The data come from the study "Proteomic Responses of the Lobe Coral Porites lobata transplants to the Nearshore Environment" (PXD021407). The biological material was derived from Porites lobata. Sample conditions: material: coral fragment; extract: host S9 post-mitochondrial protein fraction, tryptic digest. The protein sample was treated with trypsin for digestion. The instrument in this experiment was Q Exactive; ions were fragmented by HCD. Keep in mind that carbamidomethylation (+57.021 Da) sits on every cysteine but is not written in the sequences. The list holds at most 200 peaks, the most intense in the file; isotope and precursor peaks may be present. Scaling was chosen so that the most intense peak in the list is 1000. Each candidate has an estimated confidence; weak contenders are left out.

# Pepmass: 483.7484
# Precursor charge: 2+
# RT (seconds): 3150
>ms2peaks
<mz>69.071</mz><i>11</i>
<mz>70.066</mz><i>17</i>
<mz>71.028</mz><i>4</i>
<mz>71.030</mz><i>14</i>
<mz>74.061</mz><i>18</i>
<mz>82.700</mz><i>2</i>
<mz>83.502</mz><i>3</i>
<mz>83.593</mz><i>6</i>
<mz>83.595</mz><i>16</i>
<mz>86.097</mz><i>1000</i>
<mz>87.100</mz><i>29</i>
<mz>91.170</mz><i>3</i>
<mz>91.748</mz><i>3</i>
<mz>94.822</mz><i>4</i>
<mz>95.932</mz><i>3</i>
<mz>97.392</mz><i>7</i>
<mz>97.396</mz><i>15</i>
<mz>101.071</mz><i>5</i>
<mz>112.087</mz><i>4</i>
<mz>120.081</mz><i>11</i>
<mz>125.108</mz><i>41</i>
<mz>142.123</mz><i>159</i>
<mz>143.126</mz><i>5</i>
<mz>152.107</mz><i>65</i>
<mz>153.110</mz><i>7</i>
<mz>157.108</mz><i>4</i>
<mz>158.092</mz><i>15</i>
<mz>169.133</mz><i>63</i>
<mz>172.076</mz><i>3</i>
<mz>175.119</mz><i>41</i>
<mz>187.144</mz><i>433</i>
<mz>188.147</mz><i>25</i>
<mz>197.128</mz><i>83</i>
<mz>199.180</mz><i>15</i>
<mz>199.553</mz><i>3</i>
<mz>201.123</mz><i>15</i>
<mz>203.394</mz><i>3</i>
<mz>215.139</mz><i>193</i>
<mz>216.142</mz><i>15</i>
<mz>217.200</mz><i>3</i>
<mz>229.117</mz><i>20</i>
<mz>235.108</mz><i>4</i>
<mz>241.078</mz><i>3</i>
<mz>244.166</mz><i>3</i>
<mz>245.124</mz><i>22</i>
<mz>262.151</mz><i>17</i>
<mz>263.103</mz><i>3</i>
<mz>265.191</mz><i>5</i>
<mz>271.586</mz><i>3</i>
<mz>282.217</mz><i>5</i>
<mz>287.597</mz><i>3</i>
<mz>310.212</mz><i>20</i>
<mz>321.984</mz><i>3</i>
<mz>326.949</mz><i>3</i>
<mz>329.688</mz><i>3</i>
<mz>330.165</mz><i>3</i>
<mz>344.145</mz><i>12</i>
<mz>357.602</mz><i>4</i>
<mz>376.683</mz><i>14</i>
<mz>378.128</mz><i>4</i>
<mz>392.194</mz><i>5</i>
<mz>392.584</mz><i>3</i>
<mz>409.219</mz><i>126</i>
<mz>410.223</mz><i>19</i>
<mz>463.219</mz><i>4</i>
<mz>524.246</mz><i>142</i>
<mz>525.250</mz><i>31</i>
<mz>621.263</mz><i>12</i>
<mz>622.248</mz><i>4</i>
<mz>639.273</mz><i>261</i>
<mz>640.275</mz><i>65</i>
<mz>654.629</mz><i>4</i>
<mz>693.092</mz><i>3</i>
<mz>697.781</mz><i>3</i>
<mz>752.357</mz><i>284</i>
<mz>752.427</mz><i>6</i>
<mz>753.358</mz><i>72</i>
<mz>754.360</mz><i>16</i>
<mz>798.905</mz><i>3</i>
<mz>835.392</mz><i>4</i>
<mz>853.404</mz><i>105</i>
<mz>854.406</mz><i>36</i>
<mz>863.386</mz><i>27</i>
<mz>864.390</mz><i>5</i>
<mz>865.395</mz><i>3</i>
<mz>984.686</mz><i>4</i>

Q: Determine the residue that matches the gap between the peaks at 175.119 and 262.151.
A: Peak-to-peak difference 87.032; matches serine (S), residue mass 87.032.

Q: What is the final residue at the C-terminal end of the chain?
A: R (arginine).

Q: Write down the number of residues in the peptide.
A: The peptide is 8 residues long.

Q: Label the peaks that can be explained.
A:
* 175.119 = y1 +R
* 262.151 = y2 +S
* 409.219 = y3 +F
* 524.246 = y4 +D
* 639.273 = y5 +D
* 752.357 = y6 +I
* 376.683 = y6++
* 853.404 = y7 +T
* 215.139 = b2 +LT
* 157.108 = y1-H2O
* 158.092 = y1-NH3
* 245.124 = y2-NH3
* 392.194 = y3-NH3
* 621.263 = y5-H2O
* 622.248 = y5-NH3
* 835.392 = y7-H2O
* 197.128 = b2-H2O
* 310.212 = b3-H2O
* 187.144 = a2
* 201.123 = internal ID-CO
* 229.117 = internal ID
* 235.108 = internal FS
* 263.103 = internal DF
* 330.165 = internal TID
* 344.145 = internal IDD
* 378.128 = internal DDF
* 74.061 = T immonium
* 86.097 = L/I immonium
* 112.087 = R-NH3 immonium
* 120.081 = F immonium
* 87.100 = L/I immonium 13C
* 188.147 = a2 13C
* 216.142 = b2 13C
* 410.223 = y3 13C
* 525.250 = y4 13C
* 640.275 = y5 13C
* 753.358 = y6 13C
* 754.360 = y6 13C2
* 854.406 = y7 13C

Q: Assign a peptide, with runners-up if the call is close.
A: LTIDDFSR
Posterior probability: 99%

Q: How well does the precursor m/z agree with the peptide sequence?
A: The error is +0.5 ppm relative to the theoretical m/z of 483.7482.